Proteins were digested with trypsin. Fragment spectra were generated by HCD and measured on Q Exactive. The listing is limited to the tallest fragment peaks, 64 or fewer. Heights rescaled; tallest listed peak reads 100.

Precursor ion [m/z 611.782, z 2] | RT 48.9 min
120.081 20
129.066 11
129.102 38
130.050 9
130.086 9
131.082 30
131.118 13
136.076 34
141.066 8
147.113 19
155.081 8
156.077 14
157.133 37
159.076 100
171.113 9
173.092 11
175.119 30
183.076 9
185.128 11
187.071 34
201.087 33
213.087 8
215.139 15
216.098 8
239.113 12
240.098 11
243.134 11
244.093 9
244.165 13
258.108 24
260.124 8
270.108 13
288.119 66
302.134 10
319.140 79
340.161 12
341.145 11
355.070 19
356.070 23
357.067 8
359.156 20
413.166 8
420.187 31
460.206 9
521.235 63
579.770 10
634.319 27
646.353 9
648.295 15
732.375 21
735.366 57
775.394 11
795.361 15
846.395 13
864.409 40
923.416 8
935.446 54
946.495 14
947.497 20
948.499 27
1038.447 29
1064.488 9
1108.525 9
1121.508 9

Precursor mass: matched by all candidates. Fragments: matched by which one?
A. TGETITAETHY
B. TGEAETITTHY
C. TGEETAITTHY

B fits best.

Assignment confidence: 99%
Peaks accounted for:
- 131.082: a2
- 136.076: imm Y
- 141.066: b2-18
- 159.076: b2
- 173.092: internal EA-28
- 183.076: internal EA-18
- 187.071: internal GE
- 201.087: internal EA
- 215.139: internal TI
- 239.113: internal TH
- 240.098: internal GEA-18
- 258.108: internal GEA
- 260.124: a3
- 270.108: b3-18
- 288.119: b3
- 302.134: internal AET
- 319.140: y2
- 340.161: internal TTH
- 341.145: b4-18
- 359.156: b4
- 420.187: y3
- 521.235: y4
- 634.319: y5
- 735.366: y6
- 846.395: y7-18
- 864.409: y7
- 935.446: y8
- 1064.488: y9
- 1121.508: y10